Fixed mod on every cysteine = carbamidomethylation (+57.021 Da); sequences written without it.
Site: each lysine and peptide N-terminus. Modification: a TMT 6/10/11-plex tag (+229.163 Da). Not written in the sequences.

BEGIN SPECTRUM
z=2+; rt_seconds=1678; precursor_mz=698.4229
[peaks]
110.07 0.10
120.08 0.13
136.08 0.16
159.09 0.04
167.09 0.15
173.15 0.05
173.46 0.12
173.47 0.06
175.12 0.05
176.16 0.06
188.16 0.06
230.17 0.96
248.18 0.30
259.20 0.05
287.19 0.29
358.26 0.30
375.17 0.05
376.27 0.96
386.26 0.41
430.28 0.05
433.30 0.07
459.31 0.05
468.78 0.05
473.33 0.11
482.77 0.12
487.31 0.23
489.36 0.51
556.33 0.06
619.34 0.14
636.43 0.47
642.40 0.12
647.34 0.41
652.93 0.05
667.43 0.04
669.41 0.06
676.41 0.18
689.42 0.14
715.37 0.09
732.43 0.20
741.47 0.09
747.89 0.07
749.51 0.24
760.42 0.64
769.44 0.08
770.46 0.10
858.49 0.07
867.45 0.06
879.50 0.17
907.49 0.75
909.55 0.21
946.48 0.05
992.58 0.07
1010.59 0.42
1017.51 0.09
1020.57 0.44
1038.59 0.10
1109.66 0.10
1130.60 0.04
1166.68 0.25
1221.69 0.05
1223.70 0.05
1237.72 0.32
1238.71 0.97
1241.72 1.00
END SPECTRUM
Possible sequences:
* GVTCLFIK	high
Elemental formula: C59[13C]8H112N12[15N]2O15S
Bonds covered: 7 of 7
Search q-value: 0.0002
From protein: EDC4-like protein pdc1 beta-propeller domain-containing protein (CTHT_0007720, G0RYS4)
Residues: 964-971
Peak assignments:
230.17: tag ion
376.27: y1
907.49: b6
760.42: b5
489.36: y2
636.43: y3
1020.57: b7
1010.59: y6
647.34: b4
386.26: b2
358.26: a2
287.19: b1
749.51: y4
487.31: b3
732.43: a5
879.50: a6
619.34: a4
689.42: precursor-H2O²⁺
120.08: imm F
1109.66: y7
992.58: y6-H2O
259.20: a1
375.17: int(TCL)
459.31: a3

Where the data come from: The sample is from Thermochaetoides thermophila. Experimental condition: strain: CGMCC 3.17990; material: mycelium; medium: CCM medium; time: 3 days growth; temperature: 30, 50 and 55 °C mixed in one TMT set; fraction: 14. Proteins were digested with trypsin. Note that the data were acquired on Q Exactive Plus with HCD fragmentation.